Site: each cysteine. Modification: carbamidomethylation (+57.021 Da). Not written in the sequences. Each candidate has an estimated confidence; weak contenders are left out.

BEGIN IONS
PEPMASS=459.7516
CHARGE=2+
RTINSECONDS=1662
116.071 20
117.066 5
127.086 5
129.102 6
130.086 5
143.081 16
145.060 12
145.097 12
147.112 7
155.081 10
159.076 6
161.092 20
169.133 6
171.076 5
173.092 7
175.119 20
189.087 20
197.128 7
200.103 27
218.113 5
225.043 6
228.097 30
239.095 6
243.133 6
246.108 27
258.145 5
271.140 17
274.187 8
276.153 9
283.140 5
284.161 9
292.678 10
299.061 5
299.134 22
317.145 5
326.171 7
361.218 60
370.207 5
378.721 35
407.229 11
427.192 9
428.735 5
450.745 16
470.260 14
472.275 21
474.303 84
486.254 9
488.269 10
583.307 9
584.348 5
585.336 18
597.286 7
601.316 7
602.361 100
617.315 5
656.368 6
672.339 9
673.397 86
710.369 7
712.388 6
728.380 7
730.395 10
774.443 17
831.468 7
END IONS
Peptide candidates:
  SGTAQISVR, 0.99
Monoisotopic mass: 917.4930 Da | Precursor mass error: -4.8 ppm | Matched intensity: 67% | Backbone bonds with an ion: 8 of 8 | Organism: Homo sapiens | Measured neutral mass: 917.489 Da | Residues whose order the peaks leave open: none
Fragment assignments: 117.066 is a2, 145.060 is b2, 145.097 is int TA-28, 155.081 is int TA-18, 159.076 is int GT, 173.092 is int TA, 175.119 is y1, 200.103 is int AQ, 218.113 is a3, 228.097 is b3-18, 246.108 is b3, 274.187 is y2, 292.678 is y5-18(2+), 299.134 is b4-18, 317.145 is b4, 361.218 is y3, 378.721 is y7-18(2+), 407.229 is y8-18(2+), 427.192 is b5-18, 450.745 is p-18(2+), 474.303 is y4, 584.348 is y5-18, 585.336 is y5-17, 602.361 is y5, 656.368 is y6-17, 673.397 is y6, 774.443 is y7, 831.468 is y8

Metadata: The sample originates from Homo sapiens. Proteolysis was carried out with trypsin. Note that fragmentation was by HCD.